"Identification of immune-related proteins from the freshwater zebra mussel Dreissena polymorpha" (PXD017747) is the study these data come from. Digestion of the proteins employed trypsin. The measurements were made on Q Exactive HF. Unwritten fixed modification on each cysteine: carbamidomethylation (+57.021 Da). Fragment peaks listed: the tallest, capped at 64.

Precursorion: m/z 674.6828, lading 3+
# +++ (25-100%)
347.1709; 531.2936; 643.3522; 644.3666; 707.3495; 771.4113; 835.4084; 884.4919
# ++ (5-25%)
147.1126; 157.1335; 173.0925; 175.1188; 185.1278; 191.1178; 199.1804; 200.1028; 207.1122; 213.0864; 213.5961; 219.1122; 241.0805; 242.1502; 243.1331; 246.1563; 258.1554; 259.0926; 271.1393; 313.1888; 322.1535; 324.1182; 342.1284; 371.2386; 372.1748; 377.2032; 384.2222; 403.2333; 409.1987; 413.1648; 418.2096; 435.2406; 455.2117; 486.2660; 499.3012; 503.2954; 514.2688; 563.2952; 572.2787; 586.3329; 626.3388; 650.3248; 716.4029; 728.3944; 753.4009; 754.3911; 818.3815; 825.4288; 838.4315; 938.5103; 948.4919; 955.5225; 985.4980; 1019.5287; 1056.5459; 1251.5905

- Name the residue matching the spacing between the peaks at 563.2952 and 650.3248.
  Here the gap is 87.0296, a match for serine (S) with its residue mass of 87.0320.

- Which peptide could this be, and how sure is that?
  FAQALIEETALQGSQLM[+15.9949]R
Confidence in the match: 99%
Other candidates: n/a

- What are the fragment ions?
  y(1)+ 175.1188, y(2)+ 322.1535, y(3)+ 435.2406, y(4)+ 563.2952, y(5)+ 650.3248, y(6)+ 707.3495, y(7)+ 835.4084, y(8)+ 948.4919, y(9)+ 1019.5287, y(15)++ 838.4315, b(2)+ 219.1122, b(3)+ 347.1709, b(4)+ 418.2096, b(5)+ 531.2936, y(2)-CH4SO+ 258.1554, y(3)-CH4SO+ 371.2386, y(4)-CH4SO+ 499.3012, y(5)-CH4SO+ 586.3329, y(6)-CH4SO+ 643.3522, y(7)-CH4SO+ 771.4113, y(7)-NH3+ 818.3815, y(7)-H2O++ 409.1987, y(8)-CH4SO+ 884.4919, b(5)-NH3+ 514.2688, b(9)-H2O+ 985.4980, a(2)+ 191.1178, a(5)+ 503.2954, AL-CO internal 157.1335, TA internal 173.0925, AL internal 185.1278, AQ internal 200.1028, EE-H2O internal 241.0805, LQ internal 242.1502, IE internal 243.1331, EE internal 259.0926, AQA internal 271.1393, QAL internal 313.1888, IEE internal 372.1748, AQAL internal 384.2222

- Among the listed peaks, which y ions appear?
  y1, y2, y3, y4, y5, y6, y7, y8, y9 and y15.

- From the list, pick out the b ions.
  b2, b3, b4 and b5.